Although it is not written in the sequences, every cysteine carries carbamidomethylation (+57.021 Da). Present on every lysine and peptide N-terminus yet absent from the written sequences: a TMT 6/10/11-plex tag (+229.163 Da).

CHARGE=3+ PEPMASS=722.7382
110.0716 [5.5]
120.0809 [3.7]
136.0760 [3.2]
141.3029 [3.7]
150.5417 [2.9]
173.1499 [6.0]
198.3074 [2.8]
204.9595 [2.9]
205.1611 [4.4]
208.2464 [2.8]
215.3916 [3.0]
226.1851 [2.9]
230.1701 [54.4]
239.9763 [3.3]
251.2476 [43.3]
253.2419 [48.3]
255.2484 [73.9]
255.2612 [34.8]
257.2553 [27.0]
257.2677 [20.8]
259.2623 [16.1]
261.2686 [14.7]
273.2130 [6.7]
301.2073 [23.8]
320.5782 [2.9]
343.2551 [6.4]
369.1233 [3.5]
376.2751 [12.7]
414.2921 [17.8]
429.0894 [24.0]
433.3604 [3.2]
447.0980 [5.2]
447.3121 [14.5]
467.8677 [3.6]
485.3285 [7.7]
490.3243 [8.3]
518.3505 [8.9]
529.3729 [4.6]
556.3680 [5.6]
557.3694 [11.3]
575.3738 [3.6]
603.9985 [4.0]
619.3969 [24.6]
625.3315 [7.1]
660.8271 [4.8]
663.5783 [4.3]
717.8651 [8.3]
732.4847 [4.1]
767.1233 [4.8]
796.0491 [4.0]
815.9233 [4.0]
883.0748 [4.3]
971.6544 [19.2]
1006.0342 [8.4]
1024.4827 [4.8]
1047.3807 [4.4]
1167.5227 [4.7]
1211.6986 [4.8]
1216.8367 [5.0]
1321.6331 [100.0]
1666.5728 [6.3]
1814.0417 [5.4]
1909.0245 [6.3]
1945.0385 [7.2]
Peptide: YGRPGVSMEDIITAAK, probability 90%
Modifications: only the fixed ones
Elemental formula: C90[13C]8H162N22[15N]2O28S
Mass error: +0.3 ppm
Cleavages seen: 6 of 15
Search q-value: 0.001
Matched peaks:
y1+ +K: 376.2751
y2+ +A: 447.3121
y3+ +A: 518.3505
y4+ +T: 619.3969
y5+ +I: 732.4847
b10+: 1321.6331
b11++ +I: 717.8651
b13-H2O++: 815.9233
immonium Y: 136.0760
intact tag: 230.1701

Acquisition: This one is from Cyprinodon variegatus. Conditions of this sample: run type: fraction series; material: liver; sex: male; TMT mix: 5 ethinyl estradiol 100 ng/L pools and 5 solvent control (DMSO) pools; time: 7 days exposure. Digestion: trypsin. Instrument | LTQ Orbitrap Elite.